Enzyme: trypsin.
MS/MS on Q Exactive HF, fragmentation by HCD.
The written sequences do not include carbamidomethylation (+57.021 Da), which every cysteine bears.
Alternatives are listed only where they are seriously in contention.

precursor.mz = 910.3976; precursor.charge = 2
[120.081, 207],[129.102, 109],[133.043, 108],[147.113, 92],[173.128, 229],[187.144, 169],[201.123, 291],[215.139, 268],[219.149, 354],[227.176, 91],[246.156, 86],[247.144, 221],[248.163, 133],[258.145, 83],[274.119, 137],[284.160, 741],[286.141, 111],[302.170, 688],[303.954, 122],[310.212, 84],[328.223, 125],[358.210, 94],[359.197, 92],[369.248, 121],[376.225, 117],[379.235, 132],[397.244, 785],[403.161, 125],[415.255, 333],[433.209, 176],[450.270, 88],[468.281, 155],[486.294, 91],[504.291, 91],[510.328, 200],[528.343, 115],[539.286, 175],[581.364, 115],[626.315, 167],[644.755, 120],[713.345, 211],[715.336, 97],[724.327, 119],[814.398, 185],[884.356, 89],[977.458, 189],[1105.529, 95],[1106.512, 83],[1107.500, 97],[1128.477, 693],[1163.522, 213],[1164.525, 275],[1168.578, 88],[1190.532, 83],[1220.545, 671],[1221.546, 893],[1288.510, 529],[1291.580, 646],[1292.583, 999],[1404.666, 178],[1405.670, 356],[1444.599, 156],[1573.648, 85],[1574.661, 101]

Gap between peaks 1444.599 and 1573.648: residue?
The gap is 129.049, which matches glutamate (E), residue mass 129.043.

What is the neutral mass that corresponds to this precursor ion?
Mass (neutral) 1818.781 Da, computed as (m/z − 1.00728) × 2.

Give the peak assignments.
120.081: immonium F; 133.043: immonium C(cam); 219.149: a2; 246.156: y2; 247.144: b2; 433.209: b4; 644.755: y10^2+; 724.327: y6; 884.356: y7; 1128.477: y9; 1288.510: y10; 1444.599: y12; 1573.648: y13; 1574.661: y13 iso1

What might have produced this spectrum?
FVEGVCPFCGYEEAR
Confidence: almost certain